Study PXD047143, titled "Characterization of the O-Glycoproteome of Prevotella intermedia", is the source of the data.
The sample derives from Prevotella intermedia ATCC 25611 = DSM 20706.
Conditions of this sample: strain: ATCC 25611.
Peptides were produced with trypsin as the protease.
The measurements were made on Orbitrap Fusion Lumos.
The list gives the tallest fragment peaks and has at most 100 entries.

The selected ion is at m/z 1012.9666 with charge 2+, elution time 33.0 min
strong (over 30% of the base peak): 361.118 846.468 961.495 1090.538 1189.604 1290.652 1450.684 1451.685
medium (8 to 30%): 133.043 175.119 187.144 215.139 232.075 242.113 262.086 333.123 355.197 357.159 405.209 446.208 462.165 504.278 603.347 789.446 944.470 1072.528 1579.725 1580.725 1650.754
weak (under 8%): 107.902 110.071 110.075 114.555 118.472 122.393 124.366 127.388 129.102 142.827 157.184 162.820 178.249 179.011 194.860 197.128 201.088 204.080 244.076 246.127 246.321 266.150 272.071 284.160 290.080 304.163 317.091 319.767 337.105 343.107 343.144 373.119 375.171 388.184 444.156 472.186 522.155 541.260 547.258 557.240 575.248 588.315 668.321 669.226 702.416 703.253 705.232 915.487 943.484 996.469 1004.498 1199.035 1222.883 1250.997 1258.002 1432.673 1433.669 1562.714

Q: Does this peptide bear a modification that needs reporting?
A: Reportable modification: yes; carbamidomethylation on C3, carbamidomethylation on C6 and deamidation on N10.

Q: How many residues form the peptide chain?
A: 18 residues in total.

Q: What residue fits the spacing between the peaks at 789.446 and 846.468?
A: The residue matching the gap of 57.022 is glycine (G), residue mass 57.021.

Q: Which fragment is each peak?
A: 175.12 [y1 +R], 304.16 [y2 +E], 405.21 [y3 +T], 504.28 [y4 +V], 603.35 [y5 +V], 702.42 [y6 +V], 789.45 [y7 +S], 846.47 [y8 +G], 961.50 [y9 +N(deam)], 1090.54 [y10 +E], 1189.60 [y11 +V], 1290.65 [y12 +T], 1450.68 [y13 +C(cam)], 1579.73 [y14 +E], 1650.75 [y15 +A], 215.14 [b2 +IT], 375.17 [b3 +C(cam)], 446.21 [b4 +A], 575.25 [b5 +E], 388.18 [y3-NH3], 943.48 [y9-H2O], 944.47 [y9-NH3], 1072.53 [y10-H2O], 1432.67 [y13-H2O], 1433.67 [y13-NH3], 1562.71 [y14-NH3], 197.13 [b2-H2O], 357.16 [b3-H2O], 557.24 [b5-H2O], 187.14 [a2], 547.26 [a5], 201.09 [int. AE], 204.08 [int. C(cam)A-CO], 232.08 [int. C(cam)A], 244.08 [int. TC(cam)-H2O], 262.09 [int. TC(cam)], 272.07 [int. EC(cam)-H2O], 290.08 [int. EC(cam)], 333.12 [int. TC(cam)A], 343.11 [int. C(cam)AE-H2O], 361.12 [int. C(cam)AE], 462.17 [int. TC(cam)AE], 133.04 [C(cam) immonium], 1451.69 [y13 M+1], 1580.73 [y14 M+1]

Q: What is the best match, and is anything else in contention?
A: ITC(cam)AEC(cam)TVEN(deam)GSVVVTER (99%)

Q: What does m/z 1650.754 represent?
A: The peak at m/z 1650.754 is assigned to y15, which represents the last 15 residues (AECTVENGSVVVTER), charge 1+.